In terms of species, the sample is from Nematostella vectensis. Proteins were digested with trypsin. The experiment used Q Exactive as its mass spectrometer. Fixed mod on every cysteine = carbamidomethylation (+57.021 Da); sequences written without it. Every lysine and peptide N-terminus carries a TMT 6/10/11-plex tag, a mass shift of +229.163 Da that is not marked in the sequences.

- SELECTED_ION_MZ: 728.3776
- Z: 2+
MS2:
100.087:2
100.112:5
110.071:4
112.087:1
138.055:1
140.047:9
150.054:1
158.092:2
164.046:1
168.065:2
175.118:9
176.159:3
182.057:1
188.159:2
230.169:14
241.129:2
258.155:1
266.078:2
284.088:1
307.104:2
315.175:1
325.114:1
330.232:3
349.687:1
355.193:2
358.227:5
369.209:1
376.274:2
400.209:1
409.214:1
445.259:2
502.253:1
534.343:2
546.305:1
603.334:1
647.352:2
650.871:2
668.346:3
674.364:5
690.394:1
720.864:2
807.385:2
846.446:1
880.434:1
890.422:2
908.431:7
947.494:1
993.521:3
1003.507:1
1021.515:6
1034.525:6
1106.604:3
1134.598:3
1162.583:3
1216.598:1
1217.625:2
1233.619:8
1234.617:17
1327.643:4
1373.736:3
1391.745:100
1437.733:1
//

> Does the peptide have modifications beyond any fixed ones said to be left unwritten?
Affirmative: oxidation on M9.

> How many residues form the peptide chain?
10 residues in total.

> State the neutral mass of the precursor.
The calculation (m/z − 1.00728) × 2 returns 1454.741 Da.

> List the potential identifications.
QSTTCTIIM[+15.9949]R
Conf.: 99%

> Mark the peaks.
112.087: imm(R-NH3), 158.092: y1-NH3, 175.118: y1, 230.169: cleaved tag, 258.155: y2-CH4SO, 330.232: a1, 358.227: b1, 445.259: b2, 546.305: b3, 647.352: b4, 807.385: b5, 846.446: y7-CH4SO, 880.434: a6, 890.422: b6-H2O, 908.431: b6, 947.494: y8-CH4SO, 993.521: a7, 1003.507: b7-H2O, 1021.515: b7, 1034.525: y9-CH4SO, 1106.604: a8, 1134.598: b8

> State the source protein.
T-complex protein 1 subunit eta (NEMVEDRAFT_v1g238513, A7RIF0), residues 365 to 374.

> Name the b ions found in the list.
b1, b2, b3, b4, b5, b6, b7 and b8.